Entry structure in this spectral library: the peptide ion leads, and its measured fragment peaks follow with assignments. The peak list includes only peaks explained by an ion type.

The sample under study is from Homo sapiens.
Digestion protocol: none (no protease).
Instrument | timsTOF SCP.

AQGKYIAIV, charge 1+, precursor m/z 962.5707
257.124[3] "b(3)";
277.153[4] "YI internal";
302.202[4] "y(3)";
367.211[19] "b(4)-H2O";
385.219[23] "b(4)";
461.276[4] "YIAI internal";
462.271[17] "GKYI internal";
520.291[8] "a(5)";
530.273[45] "b(5)-H2O";
531.260[13] "b(5)-NH3";
548.282[96] "b(5)";
578.352[5] "y(5)";
633.371[22] "a(6)";
643.365[11] "b(6)-H2O";
661.366[100] "b(6)";
704.408[23] "a(7)";
715.377[9] "b(7)-NH3";
732.406[83] "b(7)";
763.466[11] "y(7)";
827.475[7] "b(8)-H2O";
845.492[80] "b(8)"
Assignment confidence: almost certain

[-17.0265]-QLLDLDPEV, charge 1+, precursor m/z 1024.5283
247.129[5] "y(2)";
310.208[10] "a(3)";
326.167[6] "y(3)-H2O";
338.212[29] "b(3)";
344.183[72] "y(3)";
453.238[100] "b(4)";
459.209[24] "y(4)";
566.320[14] "b(5)";
572.296[18] "y(5)";
663.328[11] "b(6)-H2O";
800.396[5] "y(7)"
Assignment confidence: almost certain

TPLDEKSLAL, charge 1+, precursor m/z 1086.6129
326.171[2] "PLD internal";
400.258[3] "KSLA internal";
427.224[13] "b(4)";
455.215[4] "PLDE internal";
528.269[7] "a(5)";
531.350[15] "y(5)";
538.252[5] "b(5)-H2O";
556.261[28] "b(5)";
583.310[4] "PLDEK internal";
642.381[2] "y(6)-H2O";
660.393[16] "y(6)";
666.341[8] "b(6)-H2O";
670.345[1] "PLDEKS internal";
684.358[70] "b(6)";
753.377[19] "b(7)-H2O";
771.391[59] "b(7)";
775.419[6] "y(7)";
856.480[4] "a(8)";
866.465[24] "b(8)-H2O";
884.477[51] "b(8)";
888.506[2] "y(8)";
927.520[4] "a(9)";
937.507[7] "b(9)-H2O";
955.514[100] "b(9)";
1068.603[12] "prec-H2O"
Assignment confidence: almost certain

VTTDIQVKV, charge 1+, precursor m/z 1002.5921
228.136[3] "QV internal";
302.172[3] "b(3)";
318.132[10] "TTD internal";
341.222[9] "IQV internal";
345.254[9] "y(3)";
356.236[7] "QVK internal";
357.184[7] "DIQ internal";
399.186[7] "b(4)-H2O";
417.200[54] "b(4)";
431.213[10] "TTDI internal";
455.301[6] "y(4)-H2O";
456.280[13] "y(4)-NH3";
458.225[24] "TDIQ internal";
473.310[37] "y(4)";
502.291[23] "a(5)";
503.288[7] "a(5)+i";
512.274[11] "b(5)-H2O";
530.286[38] "b(5)";
586.397[18] "y(5)";
630.351[7] "a(6)";
640.330[34] "b(6)-H2O";
658.339[100] "b(6)";
701.427[7] "y(6)";
729.413[18] "a(7)";
739.396[4] "b(7)-H2O";
740.402[18] "b(7)-NH3";
757.407[54] "b(7)";
802.473[17] "y(7)";
868.495[3] "b(8)-NH3";
885.513[7] "b(8)";
903.526[10] "y(8)";
904.518[3] "y(8)+i";
984.578[12] "prec-H2O"
Assignment confidence: almost certain